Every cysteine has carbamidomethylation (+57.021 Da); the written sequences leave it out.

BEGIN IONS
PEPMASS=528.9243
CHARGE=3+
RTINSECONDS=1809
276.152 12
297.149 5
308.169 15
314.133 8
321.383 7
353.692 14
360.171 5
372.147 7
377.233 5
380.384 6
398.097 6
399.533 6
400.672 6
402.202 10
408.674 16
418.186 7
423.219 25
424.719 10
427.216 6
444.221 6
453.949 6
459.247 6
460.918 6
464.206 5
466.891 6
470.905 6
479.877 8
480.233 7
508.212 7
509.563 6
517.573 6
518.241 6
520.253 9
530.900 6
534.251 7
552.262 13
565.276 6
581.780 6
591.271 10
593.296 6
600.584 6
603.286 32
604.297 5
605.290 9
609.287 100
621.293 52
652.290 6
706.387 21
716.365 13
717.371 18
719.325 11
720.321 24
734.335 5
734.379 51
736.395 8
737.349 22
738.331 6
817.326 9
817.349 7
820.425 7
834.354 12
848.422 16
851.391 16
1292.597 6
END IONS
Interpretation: LGHPDTLNQGEFKE (confidence 99%)
Mass error: -4.4 ppm
Explained intensity: 66%
Bond coverage: 9 of 13
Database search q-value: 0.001
Protein: Protein S100-A9 (S100A9, P06702)
Protein's organism: Homo sapiens
Neutral mass: 1583.751 Da
Assignments: 276.152 [y2]; 308.169 [b3]; 314.133 [internal PDT]; 360.171 [y6-18^2]; 423.219 [y3]; 424.719 [b8^2]; 427.216 [internal PDTL]; 480.233 [b9-17^2]; 520.253 [b5]; 534.251 [y4-18]; 552.262 [y4]; 581.780 [b11^2]; 591.271 [y5-18]; 603.286 [b6-18]; 609.287 [y5]; 621.293 [b6]; 706.387 [a7]; 716.365 [b7-18]; 719.325 [y6-18]; 720.321 [y6-17]; 734.379 [b7]; 737.349 [y6]; 820.425 [a8]; 834.354 [y7-17]; 848.422 [b8]; 851.391 [y7]; 1292.597 [b12-17]

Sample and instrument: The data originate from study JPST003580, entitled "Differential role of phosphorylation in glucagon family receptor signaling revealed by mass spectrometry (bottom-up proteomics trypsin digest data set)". The sample originates from Homo sapiens. Conditions of this sample: strain: FreeStyle 293-F; material: cells; treatment: glucagon (1-29); dose: 1 µM; time: 10 min. The proteins had been digested by trypsin.